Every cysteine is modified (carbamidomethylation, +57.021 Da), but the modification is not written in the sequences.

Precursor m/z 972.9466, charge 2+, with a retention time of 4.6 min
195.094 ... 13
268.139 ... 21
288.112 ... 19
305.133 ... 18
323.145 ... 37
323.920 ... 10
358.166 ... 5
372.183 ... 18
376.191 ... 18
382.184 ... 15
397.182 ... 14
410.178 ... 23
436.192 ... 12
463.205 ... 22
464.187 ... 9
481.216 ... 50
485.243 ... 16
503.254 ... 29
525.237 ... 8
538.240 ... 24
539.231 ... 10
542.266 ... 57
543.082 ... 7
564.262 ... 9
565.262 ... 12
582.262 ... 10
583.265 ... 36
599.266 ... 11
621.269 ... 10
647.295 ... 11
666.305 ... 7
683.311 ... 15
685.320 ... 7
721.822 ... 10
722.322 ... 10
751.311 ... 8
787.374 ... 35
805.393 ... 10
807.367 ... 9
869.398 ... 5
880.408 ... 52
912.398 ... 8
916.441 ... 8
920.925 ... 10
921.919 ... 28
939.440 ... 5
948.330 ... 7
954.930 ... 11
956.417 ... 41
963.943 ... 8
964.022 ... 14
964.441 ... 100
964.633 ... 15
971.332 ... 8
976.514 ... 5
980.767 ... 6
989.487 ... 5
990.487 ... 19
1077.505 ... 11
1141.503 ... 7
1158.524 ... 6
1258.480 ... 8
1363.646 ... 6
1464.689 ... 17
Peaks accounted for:
485.243,y5
542.266,y6
989.487,y10
1363.646,y13
1464.689,y14
880.408,y17(2+)
323.145,b3
410.178,b4
481.216,b5
582.262,b6
683.311,b7
869.398,b8
956.417,b9
1141.503,b11
525.237,y6-NH3
787.374,y8-NH3
305.133,b3-H2O
463.205,b5-H2O
464.187,b5-NH3
564.262,b6-H2O
721.822,b14-H2O(2+)
722.322,b14-NH3(2+)
382.184,a4
963.943,parent-H2O(2+)
964.441,parent-NH3(2+)
397.182,HSAT internal
Best candidate: NAHSATTWSGQYVGGAE(-18.01)AR (0.80)

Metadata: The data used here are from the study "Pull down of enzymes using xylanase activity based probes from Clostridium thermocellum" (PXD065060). Organism(s): Acetivibrio thermocellus DSM 2360. Experimental condition: strain: DSM 2360; material: secretome; medium: MTC medium with cellobiose. Peptides were generated by digestion with trypsin. Measurements were performed with timsTOF HT as the instrument.